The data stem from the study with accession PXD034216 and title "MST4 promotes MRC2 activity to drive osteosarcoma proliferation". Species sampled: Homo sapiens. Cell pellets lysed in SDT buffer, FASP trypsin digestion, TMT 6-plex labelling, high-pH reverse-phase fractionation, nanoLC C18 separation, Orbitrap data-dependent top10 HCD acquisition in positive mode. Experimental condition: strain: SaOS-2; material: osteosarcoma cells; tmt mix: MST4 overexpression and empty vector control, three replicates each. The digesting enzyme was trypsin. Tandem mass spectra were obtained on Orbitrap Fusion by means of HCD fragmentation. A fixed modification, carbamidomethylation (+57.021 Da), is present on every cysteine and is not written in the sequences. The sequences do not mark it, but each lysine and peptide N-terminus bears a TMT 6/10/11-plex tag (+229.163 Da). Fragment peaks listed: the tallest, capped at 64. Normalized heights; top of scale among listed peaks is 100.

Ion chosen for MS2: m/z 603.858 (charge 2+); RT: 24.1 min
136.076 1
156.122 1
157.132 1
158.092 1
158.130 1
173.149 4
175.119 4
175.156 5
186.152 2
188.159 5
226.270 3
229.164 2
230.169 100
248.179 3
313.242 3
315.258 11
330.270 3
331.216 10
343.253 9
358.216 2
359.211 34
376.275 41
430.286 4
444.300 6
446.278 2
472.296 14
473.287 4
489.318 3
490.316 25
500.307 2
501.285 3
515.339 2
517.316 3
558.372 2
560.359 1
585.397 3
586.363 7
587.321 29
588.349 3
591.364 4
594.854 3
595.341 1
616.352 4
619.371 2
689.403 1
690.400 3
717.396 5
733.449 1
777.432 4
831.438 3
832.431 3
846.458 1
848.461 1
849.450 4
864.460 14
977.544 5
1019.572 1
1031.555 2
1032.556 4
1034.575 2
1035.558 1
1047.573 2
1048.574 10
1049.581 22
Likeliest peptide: ISSAENK (confidence 0.99)
Mods: only the fixed ones
Elemental formula: C46[13C]8H93N11[15N]2O17
Calculated monoisotopic mass: 1205.7021 Da
Observed mass: 1205.701 Da
Residues the ladder does not order: none
Peak assignments: 230.169 is tag ion, 376.275 is y1+, 490.316 is y2+, 864.460 is y6+, 315.258 is a1+, 343.253 is b1+, 717.396 is b5+, 430.286 is b2+, 777.432 is y5+, 473.287 is y2-NH3+, 594.854 is p-H2O++, 489.318 is a3+, 831.438 is b6+, 588.349 is b4+, 517.316 is b3+, 690.400 is y4+, 689.403 is a5+, 560.359 is a4+, 595.341 is p-NH3++, 846.458 is y6-H2O+